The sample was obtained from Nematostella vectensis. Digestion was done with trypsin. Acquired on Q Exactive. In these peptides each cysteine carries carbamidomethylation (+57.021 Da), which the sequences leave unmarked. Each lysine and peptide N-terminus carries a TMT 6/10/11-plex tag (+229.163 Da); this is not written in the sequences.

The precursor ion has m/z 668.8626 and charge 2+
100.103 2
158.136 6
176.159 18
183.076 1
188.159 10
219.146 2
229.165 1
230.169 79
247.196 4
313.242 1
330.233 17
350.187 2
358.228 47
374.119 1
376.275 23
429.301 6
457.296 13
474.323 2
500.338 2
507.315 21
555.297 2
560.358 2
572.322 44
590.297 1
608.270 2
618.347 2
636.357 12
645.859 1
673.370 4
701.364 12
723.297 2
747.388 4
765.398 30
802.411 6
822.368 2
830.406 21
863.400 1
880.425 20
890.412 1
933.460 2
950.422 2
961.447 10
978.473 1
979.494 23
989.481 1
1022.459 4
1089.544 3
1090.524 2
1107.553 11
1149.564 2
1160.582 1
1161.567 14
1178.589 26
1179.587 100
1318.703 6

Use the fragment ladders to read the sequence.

The precursor appears at m/z 668.8626 with charge 2+; its neutral mass is 1335.711 Da.

Beginning at water plus a proton (19.018), read the y ions from the C-terminus:
y1 376.275: +357.257 = K(+229.16)
y2 507.315: +131.040 = M
y3 636.357: +129.042 = E
y4 765.398: +129.041 = E
y5 880.425: +115.027 = D
y6 979.494: +99.069 = V
Delta mass, final y ion to intact peptide (MH+): 357.22 = Q with the terminal +229.16

b ions in order from the N-terminus, measured from a proton (1.007):
b1 358.228: +357.221 = Q with the terminal +229.16
b2 457.296: +99.068 = V
b3 572.322: +115.026 = D
b4 701.364: +129.042 = E
b5 830.406: +129.042 = E
b6 961.447: +131.041 = M
Remainder from the last b ion to MH+ minus water: 357.26 = K(+229.16)

The match is QVDEEMK (calculated mass 1335.711 Da).

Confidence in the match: 99%
Identified fragments: whole tag 230.169; a1+ 330.233; b1+ 358.228; DEE internal 374.119; y1+ 376.275; a2+ 429.301; b2+ 457.296; y2+ 507.315; b3-NH3+ 555.297; b3+ 572.322; y3-H2O+ 618.347; y3+ 636.357; a4+ 673.370; b4+ 701.364; y4-H2O+ 747.388; y4+ 765.398; a5+ 802.411; b5+ 830.406; y5-NH3+ 863.400; y5+ 880.425; b6+ 961.447; y6+ 979.494